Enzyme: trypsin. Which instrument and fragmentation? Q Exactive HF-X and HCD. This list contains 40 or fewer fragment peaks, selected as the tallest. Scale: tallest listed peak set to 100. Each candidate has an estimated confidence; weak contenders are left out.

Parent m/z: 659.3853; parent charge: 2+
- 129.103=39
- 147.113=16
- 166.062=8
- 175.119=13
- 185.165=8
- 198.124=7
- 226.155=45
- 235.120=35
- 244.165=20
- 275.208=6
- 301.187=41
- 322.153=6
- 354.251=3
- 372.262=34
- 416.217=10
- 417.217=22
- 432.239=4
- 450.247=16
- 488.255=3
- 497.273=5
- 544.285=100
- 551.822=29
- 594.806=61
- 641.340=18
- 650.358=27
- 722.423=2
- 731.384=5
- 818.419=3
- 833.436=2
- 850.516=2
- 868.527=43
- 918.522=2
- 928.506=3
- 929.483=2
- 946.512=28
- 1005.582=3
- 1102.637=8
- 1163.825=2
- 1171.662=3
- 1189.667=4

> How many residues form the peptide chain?
It contains 12 residues.

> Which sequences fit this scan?
KSPHPQSALPKK
Posterior probability: 99%

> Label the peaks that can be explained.
147.113 [y1 +K]; 275.208 [y2 +K]; 372.262 [y3 +P]; 868.527 [y8]; 1005.582 [y9 +H]; 1102.637 [y10 +P]; 551.822 [y10^2+]; 1189.667 [y11 +S]; 450.247 [b4]; 833.436 [b8]; 417.217 [b8^2+]; 946.512 [b9 +L]; 1171.662 [b11 +PK]; 129.103 [y1-18]; 354.251 [y3-18]; 850.516 [y8-18]; 198.124 [b2-18]; 432.239 [b4-18]; 928.506 [b9-18]; 929.483 [b9-17]; 918.522 [a9]; 322.153 [internal SPH]; 497.273 [internal PQSAL]